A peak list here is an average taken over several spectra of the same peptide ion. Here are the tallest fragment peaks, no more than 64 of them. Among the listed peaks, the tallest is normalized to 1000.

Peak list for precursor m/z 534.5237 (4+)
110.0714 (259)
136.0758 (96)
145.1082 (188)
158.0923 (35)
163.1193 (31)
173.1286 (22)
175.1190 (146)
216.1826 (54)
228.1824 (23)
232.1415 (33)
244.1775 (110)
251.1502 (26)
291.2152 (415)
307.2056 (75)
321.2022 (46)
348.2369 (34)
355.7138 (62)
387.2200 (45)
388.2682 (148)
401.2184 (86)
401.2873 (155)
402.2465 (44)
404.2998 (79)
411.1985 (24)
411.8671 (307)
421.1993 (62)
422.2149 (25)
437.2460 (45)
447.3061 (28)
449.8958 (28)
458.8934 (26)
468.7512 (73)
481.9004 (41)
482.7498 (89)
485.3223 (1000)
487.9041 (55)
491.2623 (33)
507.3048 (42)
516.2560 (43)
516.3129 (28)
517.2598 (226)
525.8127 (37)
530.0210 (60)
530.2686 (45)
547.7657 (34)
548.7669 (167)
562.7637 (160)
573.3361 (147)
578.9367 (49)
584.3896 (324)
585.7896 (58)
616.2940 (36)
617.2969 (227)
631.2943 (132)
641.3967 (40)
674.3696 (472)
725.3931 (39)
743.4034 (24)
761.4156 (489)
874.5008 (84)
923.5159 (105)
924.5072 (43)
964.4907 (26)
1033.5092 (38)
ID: [+144.1021]-K[+144.1021]SHC[+57.0215]YC[+57.0215]HLSTGDLLR
Match confidence: 99%
Alternatives: n/a
PTMs: an iTRAQ 4-plex tag on the N-terminus, an iTRAQ 4-plex tag on K1, carbamidomethylation on C4 and carbamidomethylation on C6
Chemical formula: C85[13C]6H147N27[15N]2O26S2
Calculated mass: 2134.0655 Da
Matched intensity: 35%
From protein: Adenylate kinase 1 (AK1, Q8IJV6)
Protein's organism: Plasmodium falciparum
Peak identities: 175.12 [y1+]; 401.29 [y3+]; 516.31 [y4+]; 573.34 [y5+]; 761.42 [y7+]; 874.50 [y8+]; 641.40 [b3+]; 321.20 [b3++]; 401.22 [b4++]; 964.49 [b5+]; 482.75 [b5++]; 562.76 [b6++]; 631.29 [b7++]; 421.20 [b7+++]; 458.89 [b8+++]; 487.90 [b9+++]; 578.94 [b12+++]; 158.09 [y1-NH3+]; 743.40 [y7-H2O+]; 530.02 [parent-H2O++++]; 530.27 [parent-NH3++++]; 110.07 [immonium H]; 136.08 [immonium Y]; 145.11 [tag ion]

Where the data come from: In terms of species, the sample is from Plasmodium falciparum. Method used for fragmentation: HCD.